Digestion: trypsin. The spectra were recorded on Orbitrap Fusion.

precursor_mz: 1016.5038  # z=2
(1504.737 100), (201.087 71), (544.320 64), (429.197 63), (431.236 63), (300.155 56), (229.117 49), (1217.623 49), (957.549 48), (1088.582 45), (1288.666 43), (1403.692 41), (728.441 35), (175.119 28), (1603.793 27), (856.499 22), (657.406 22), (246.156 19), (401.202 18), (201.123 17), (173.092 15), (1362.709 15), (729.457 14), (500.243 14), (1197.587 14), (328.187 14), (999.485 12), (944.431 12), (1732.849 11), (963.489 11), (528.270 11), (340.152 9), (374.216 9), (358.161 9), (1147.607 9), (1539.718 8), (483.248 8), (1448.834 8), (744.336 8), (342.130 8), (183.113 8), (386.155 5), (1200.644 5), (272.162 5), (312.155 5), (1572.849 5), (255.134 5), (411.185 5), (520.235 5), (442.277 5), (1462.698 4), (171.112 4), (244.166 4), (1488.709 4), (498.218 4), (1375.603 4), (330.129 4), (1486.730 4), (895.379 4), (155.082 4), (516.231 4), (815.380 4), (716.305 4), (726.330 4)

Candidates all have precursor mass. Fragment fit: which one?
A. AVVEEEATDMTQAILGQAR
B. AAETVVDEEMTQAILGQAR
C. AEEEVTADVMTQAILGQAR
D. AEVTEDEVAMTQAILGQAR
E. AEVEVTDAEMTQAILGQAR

Option E: AEVEVTDAEMTQAILGQAR. b and y ions matched in the spectrum: 16 for A, 15 for B, 15 for C, 17 for D and 24 for E.

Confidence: secure, 99%
Fragment annotation: {"int. LG": 171.112, "a2": 173.092, "y1": 175.119, "int. VT-H2O": 183.113, "b2": 201.087, "int. VT": 201.123, "int. EV": 229.117, "y2": 246.156, "a3": 272.162, "b3": 300.155, "int. VEV": 328.187, "int. EVE-H2O": 340.152, "int. EVE": 358.161, "y3": 374.216, "a4": 401.202, "b4-H2O": 411.185, "b4": 429.197, "y4": 431.236, "b5": 528.270, "y5": 544.320, "y6": 657.406, "b7-H2O": 726.330, "y7": 728.441, "b7": 744.336, "b8": 815.380, "y8": 856.499, "b9": 944.431, "y9": 957.549, "y10": 1088.582, "y11": 1217.623, "y12": 1288.666, "b13": 1375.603, "y13": 1403.692, "y14-H2O": 1486.730, "y14": 1504.737, "y15": 1603.793, "y16": 1732.849}